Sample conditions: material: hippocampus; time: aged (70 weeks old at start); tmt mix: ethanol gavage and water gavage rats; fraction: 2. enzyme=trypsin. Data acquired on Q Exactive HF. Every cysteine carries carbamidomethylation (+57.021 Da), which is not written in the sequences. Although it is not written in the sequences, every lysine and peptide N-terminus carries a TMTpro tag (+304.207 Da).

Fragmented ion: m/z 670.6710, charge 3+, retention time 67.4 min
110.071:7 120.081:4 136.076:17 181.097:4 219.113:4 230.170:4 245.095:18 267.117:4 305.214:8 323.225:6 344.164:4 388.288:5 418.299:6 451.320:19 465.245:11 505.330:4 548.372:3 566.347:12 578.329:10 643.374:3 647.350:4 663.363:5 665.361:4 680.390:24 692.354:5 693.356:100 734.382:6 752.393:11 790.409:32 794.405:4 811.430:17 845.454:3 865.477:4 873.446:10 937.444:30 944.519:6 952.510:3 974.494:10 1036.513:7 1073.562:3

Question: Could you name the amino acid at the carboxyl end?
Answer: K (lysine).

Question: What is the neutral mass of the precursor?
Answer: Neutral mass: 2008.991 Da; formula: (m/z − 1.00728) × 3.

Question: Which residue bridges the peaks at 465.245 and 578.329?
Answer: The residue matching the gap of 113.084 is leucine or isoleucine (L/I), residue mass 113.084.

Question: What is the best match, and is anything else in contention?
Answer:
1. CLDPM[Oxidation]VYMNDK - 0.99

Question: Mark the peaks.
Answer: 136.076 is immonium Y; 245.095 is internal PM[Oxidation]; 305.214 is tag ion; 344.164 is internal PM[Oxidation]V; 451.320 is y1; 465.245 is b1; 566.347 is y2; 578.329 is b2; 663.363 is y3-NH3; 665.361 is a3; 680.390 is y3; 693.356 is b3; 790.409 is b4; 794.405 is y4-NH3; 811.430 is y4; 873.446 is b5-CH4SO; 937.444 is b5; 974.494 is y5; 1036.513 is b6; 1073.562 is y6

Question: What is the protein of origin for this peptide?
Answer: Protein-tyrosine kinase 2-beta (Ptk2b, P70600), residues 828 to 838.